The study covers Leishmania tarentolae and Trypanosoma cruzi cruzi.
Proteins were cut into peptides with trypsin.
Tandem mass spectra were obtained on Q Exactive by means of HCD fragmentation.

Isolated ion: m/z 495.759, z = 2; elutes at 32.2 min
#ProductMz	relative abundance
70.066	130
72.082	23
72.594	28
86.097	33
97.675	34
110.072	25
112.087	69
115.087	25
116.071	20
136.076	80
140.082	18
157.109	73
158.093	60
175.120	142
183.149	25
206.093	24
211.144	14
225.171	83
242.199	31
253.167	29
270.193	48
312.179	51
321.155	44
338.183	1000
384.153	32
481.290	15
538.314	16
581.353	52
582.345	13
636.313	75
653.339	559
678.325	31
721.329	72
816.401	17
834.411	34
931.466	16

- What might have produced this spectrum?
  - RLPNGDYR (99%)

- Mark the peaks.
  {"y(1)": 175.120, "y(2)": 338.183, "y(6)": 721.329, "y(7)": 834.411, "b(2)": 270.193, "b(4)": 481.290, "b(5)": 538.314, "b(6)": 653.339, "b(7)": 816.401, "y(1)-18": 157.109, "y(1)-17": 158.093, "y(2)-17": 321.155, "b(2)-17": 253.167, "b(6)-17": 636.313, "a(2)": 242.199, "internal-LP-28": 183.149, "internal-LP": 211.144, "internal-PNGD": 384.153, "imm(P)": 70.066, "imm(L/I)": 86.097, "imm(R-17)": 112.087, "imm(Y)": 136.076}

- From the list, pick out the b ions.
  b2, b4, b5, b6 and b7.

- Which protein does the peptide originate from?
  Uncharacterized protein (LtaPh_2209500, A0A640KGX4, Leishmania tarentolae), residues 803 to 810.

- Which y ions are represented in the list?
  y1, y2, y6 and y7.